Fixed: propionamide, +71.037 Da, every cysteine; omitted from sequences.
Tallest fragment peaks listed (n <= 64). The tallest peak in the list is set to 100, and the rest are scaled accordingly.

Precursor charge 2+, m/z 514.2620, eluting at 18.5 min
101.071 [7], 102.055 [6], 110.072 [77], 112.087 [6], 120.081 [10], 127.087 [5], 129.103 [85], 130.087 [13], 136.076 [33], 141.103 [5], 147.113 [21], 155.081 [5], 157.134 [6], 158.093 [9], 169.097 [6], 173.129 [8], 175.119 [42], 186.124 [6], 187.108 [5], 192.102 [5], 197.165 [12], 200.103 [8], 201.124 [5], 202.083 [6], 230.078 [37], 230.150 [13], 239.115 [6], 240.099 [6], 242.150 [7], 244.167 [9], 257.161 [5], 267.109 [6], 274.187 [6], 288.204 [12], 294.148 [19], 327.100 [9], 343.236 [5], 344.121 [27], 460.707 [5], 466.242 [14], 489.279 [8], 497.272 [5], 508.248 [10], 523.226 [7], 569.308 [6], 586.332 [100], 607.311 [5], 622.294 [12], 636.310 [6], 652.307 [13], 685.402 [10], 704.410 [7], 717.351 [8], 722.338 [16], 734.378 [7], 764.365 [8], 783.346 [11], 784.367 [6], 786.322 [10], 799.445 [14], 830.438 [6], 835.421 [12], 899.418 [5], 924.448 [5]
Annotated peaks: 147.113 [y1 +K] | 294.148 [y2 +M(+15.99)] | 899.418 [y7] | 734.378 [b6] | 129.103 [y1-H2O] | 130.087 [y1-NH3] | 230.150 [y2-CH4SO] | 607.311 [y5-CH4SO] | 722.338 [y6-CH4SO] | 835.421 [y7-CH4SO] | 717.351 [b6-NH3] | 136.076 [Imm-Y]
Suggested sequence: KIDVYDM(+15.99)K (good)
Precursor mass error: +3.8 ppm
Explained intensity: 27%
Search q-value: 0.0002
Likely also present: HEQGAVHMADGYAR/3 at m/z 514.57, with 175.119 [y1] | 267.109 [b2] | 466.242 [y4] | 523.226 [b5] | 622.294 [b6] | 652.307 [y6] | 783.346 [y7]

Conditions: Proteolytic enzyme: trypsin. MS/MS acquired on Q Exactive.